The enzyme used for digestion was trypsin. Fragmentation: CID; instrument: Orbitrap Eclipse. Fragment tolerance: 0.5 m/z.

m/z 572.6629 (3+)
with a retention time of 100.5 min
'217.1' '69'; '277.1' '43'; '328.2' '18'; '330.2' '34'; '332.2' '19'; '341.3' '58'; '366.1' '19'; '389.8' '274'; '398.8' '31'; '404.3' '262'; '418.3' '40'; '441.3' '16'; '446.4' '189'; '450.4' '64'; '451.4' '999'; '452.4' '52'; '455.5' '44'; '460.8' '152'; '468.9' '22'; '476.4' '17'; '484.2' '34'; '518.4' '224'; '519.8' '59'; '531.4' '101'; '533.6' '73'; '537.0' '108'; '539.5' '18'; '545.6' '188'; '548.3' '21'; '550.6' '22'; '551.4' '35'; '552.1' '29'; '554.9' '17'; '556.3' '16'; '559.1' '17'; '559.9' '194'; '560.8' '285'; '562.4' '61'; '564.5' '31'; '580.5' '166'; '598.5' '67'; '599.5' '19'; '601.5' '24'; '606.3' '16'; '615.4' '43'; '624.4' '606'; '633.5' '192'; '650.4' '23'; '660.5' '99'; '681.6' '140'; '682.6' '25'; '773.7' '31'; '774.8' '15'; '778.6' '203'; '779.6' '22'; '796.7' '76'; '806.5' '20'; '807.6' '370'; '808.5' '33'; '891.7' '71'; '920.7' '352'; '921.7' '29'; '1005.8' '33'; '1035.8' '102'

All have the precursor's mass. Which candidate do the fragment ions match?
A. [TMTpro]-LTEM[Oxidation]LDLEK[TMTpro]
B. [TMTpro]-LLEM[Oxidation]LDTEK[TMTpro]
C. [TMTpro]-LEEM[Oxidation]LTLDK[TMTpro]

B
b and y ions with a match: 9 for A, 13 for B and 2 for C.

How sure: confident
Labelled peaks:
y1	451.4
b8-18^2+	624.4
b4	807.6
b5	920.7
y4-18^2+	389.8
b4^2+	404.3
b6^2+	518.4
y4-18	778.6
b7-18^2+	559.9
b8^2+	633.5
y5-18^2+	446.4
y2	580.5
b5^2+	460.8
y3	681.6
b6	1035.8
b2	531.4
b3	660.5
y4	796.7
y5-18	891.7
y2-18	562.4
y1 isotope	452.4
y5^2+	455.5
b4 isotope	808.5
y4^2+	398.8
b5 isotope	921.7
y3 isotope	682.6